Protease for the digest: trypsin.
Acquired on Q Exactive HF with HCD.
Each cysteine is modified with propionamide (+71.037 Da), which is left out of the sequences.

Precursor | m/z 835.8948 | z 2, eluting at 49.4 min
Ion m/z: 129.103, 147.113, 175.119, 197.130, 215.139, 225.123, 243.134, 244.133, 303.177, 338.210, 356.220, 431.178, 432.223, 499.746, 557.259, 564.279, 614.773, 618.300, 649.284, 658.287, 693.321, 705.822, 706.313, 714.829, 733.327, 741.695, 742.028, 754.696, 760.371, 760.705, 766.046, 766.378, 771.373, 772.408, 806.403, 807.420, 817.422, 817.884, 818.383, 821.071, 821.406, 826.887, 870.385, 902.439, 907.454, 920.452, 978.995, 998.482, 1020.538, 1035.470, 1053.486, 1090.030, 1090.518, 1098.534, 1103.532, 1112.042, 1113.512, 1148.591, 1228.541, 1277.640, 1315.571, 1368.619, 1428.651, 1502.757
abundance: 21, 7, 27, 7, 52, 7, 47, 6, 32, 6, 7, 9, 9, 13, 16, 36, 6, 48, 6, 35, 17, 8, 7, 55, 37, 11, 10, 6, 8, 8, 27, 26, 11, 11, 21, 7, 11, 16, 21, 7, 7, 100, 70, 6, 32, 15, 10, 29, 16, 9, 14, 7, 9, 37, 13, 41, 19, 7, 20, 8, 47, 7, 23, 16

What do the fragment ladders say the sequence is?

For the precursor at m/z 835.8948 in charge state 2+, the neutral mass is 1669.775 Da.

y ladder from the C-terminus, baseline water + proton = 19.018:
y1 175.119: +156.101 = R
y2 303.177: +128.058 = Q
y3 432.223: +129.046 = E
y4 618.300: +186.077 = W
y5 733.327: +115.027 = D
y6 870.385: +137.058 = H
y7 998.482: +128.097 = K
y8 1113.512: +115.030 = D
y9 1228.541: +115.029 = D
y10 1315.571: +87.030 = S
y11 1428.651: +113.080 = L/I
Last y ion to MH+: 242.13 = a gap, perhaps E + L/I, or K + N

Reading the b ions from the N-terminus, with a proton (1.007) as the start:
b2 243.134: +242.127 = a gap, perhaps E + L/I, or K + N
b3 356.220: +113.086 = L/I
b? 1053.486: +697.266 = an open gap
b? 1368.619: +315.133 = a gap, perhaps E + W
The whole peptide (MH+ - H2O) lies 284.15 above the last b ion, matching a gap, perhaps Q + R

These steps get as far as (242.127 Da)LSDDKHDWEQR, leaving the gaps open. Leu and Ile weigh the same, so both are written L.

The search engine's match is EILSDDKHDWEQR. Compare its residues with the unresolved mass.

242.127: EI, 242.127 by calculation
Calculated mass 1669.770 Da; observed 1669.775 Da.

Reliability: 0.99
Annotated peaks:
  175.119 y1
  215.139 a2
  225.123 b2-18
  243.134 b2
  303.177 y2
  338.210 b3-18
  356.220 b3
  431.178 internal LSDD
  432.223 y3
  499.746 y7^2
  557.259 y8^2
  614.773 y9^2
  618.300 y4
  649.284 y10-18^2
  658.287 y10^2
  705.822 y11-18^2
  706.313 y11-17^2
  714.829 y11^2
  733.327 y5
  771.373 y12^2
  826.887 precursor-18^2
  870.385 y6
  920.452 b8-18
  998.482 y7
  1035.470 b9-18
  1053.486 b9
  1113.512 y8
  1228.541 y9
  1315.571 y10
  1368.619 b11
  1428.651 y11